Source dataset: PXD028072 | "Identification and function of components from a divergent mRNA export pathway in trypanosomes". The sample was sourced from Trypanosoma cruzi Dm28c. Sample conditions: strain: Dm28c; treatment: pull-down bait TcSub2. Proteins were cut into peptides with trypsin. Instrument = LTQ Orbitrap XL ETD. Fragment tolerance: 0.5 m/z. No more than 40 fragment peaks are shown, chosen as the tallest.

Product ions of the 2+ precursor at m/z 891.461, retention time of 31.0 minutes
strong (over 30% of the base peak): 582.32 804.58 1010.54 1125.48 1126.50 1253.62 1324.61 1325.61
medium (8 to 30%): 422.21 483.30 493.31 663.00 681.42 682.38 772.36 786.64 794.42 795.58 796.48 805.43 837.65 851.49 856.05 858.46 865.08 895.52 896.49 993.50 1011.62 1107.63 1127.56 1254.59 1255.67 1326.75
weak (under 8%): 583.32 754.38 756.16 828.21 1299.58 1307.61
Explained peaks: 483.30 y4, 582.32 y5 +V, 681.42 y6 +V, 794.42 y7 +L, 895.52 y8 +T, 1010.54 y9 +D, 1125.48 y10 +D, 1253.62 y11 +K, 1324.61 y12 +A, 663.00 y12++, 756.16 y14++ +SV, 772.36 b8, 1299.58 b13, 993.50 y9-NH3, 1107.63 y10-H2O, 1307.61 y12-NH3, 754.38 b8-H2O, 795.58 y15-H2O++ or b16-H2O++, 804.58 y15++ or b16++, 583.32 y5 M+1, 682.38 y6 M+1, 896.49 y8 M+1, 1011.62 y9 M+1, 1126.50 y10 M+1, 1254.59 y11 M+1, 1325.61 y12 M+1
Peptide candidates:
1. SSPSVAKDDTLVVNGHR - 99%
Molecular formula: C74H124N24O27 | Matched intensity: 80% | Bonds covered: 10 of 16 | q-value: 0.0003 | Measured neutral mass: 1780.907 Da